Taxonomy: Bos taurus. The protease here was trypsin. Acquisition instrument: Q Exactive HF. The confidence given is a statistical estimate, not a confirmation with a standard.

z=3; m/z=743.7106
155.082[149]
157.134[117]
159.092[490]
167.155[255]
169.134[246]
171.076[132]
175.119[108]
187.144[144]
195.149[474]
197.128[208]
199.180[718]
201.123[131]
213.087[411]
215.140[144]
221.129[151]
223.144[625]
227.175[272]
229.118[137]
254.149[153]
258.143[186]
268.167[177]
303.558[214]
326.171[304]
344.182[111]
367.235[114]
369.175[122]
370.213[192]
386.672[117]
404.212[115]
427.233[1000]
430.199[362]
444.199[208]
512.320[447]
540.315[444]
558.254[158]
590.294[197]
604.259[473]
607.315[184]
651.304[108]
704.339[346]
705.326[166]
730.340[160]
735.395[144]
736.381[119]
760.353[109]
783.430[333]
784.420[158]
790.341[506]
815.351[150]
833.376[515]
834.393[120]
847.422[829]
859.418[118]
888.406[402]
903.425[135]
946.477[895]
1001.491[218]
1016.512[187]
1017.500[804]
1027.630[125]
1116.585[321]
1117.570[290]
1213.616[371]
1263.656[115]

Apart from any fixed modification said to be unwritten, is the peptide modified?
No modifications to list.

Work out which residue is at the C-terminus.
Lysine, symbol K.

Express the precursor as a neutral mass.
The calculation (m/z − 1.00728) × 3 returns 2228.110 Da.

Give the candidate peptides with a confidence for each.
LLPDIYDWPVALENWEQK
Estimated probability: 0.99

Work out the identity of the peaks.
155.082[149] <?>
157.134[117] <?>
159.092[490] <imm(W)>
167.155[255] <?>
169.134[246] <?>
171.076[132] <?>
175.119[108] <?>
187.144[144] <?>
195.149[474] <?>
197.128[208] <?>
199.180[718] <a2>
201.123[131] <?>
213.087[411] <?>
215.140[144] <?>
221.129[151] <?>
223.144[625] <?>
227.175[272] <b2>
229.118[137] <?>
254.149[153] <?>
258.143[186] <y2-17>
268.167[177] <int. PVA>
303.558[214] <?>
326.171[304] <int. LPD>
344.182[111] <?>
367.235[114] <?>
369.175[122] <?>
370.213[192] <?>
386.672[117] <?>
404.212[115] <y3>
427.233[1000] <?>
430.199[362] <?>
444.199[208] <?>
512.320[447] <?>
540.315[444] <?>
558.254[158] <?>
590.294[197] <y4>
604.259[473] <int. PDIYD>
607.315[184] <y10^2>
651.304[108] <?>
704.339[346] <y5>
705.326[166] <?>
730.340[160] <?>
735.395[144] <?>
736.381[119] <?>
760.353[109] <?>
783.430[333] <?>
784.420[158] <?>
790.341[506] <int. PDIYDW>
815.351[150] <?>
833.376[515] <y6>
834.393[120] <?>
847.422[829] <?>
859.418[118] <?>
888.406[402] <?>
903.425[135] <?>
946.477[895] <y7>
1001.491[218] <?>
1016.512[187] <b8>
1017.500[804] <y8>
1027.630[125] <?>
1116.585[321] <y9>
1117.570[290] <?>
1213.616[371] <y10>
1263.656[115] <?>

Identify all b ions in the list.
b2 and b8.

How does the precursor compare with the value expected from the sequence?
The theoretical m/z is 743.7124, which gives an error of -2.4 ppm.

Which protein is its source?
Neprilysin (MME, E1BPL8), residues 160 to 177.

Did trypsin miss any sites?
It has none.